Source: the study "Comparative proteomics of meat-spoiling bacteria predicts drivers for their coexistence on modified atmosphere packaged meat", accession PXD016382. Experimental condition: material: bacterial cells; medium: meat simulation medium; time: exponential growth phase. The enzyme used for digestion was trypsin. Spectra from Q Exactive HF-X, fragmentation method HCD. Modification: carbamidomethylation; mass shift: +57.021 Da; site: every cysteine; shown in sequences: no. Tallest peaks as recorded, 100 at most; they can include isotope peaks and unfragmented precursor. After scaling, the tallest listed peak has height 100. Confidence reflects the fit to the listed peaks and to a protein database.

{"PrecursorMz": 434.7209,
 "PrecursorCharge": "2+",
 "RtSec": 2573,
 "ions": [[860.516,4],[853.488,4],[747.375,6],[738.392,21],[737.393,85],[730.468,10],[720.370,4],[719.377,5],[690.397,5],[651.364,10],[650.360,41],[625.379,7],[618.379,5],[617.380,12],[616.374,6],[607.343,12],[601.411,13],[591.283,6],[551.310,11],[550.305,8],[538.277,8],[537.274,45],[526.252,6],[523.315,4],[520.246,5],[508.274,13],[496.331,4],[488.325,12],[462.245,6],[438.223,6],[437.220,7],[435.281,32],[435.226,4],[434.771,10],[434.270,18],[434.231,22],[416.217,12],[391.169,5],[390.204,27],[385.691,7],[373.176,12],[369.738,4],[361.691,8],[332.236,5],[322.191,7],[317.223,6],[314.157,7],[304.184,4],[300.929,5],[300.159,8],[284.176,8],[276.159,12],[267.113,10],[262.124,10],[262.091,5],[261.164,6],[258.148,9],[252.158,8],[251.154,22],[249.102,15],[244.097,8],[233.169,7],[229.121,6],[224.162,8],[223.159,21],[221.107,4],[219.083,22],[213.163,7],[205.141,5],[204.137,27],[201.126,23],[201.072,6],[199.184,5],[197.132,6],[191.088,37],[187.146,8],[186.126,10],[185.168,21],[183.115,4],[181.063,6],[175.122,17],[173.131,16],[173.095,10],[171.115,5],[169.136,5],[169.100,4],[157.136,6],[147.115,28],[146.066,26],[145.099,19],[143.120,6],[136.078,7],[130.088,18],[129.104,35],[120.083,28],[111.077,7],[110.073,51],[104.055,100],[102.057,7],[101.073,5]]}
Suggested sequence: MSLFNEK (0.99)
Mods: none; Chemical formula: C38H61N9O12S; Calculated monoisotopic mass: 867.4160 Da; Error: +12.9 ppm; Share of listed intensity explained: 43%; Protein's organism: Brochothrix thermosphacta; Observed mass: 867.427 Da
Labelled peaks: imm E (102.057) | imm M (104.055) | imm F (120.083) | y1-H2O (129.104) | y1-NH3 (130.088) | y1 (147.115) | a2 (191.088) | b2-H2O (201.072) | b2 (219.083) | y2-H2O (258.148) | y2 (276.159) | b3-H2O (314.157) | y3-NH3 (373.176) | y3 (390.204) | int(FNE) (391.169) | y4-NH3 (520.246) | y4 (537.274) | y4 M+1 (538.277) | y5 (650.360) | y5 M+1 (651.364) | y6-H2O (719.377) | y6-NH3 (720.370) | y6 (737.393) | y6 M+1 (738.392)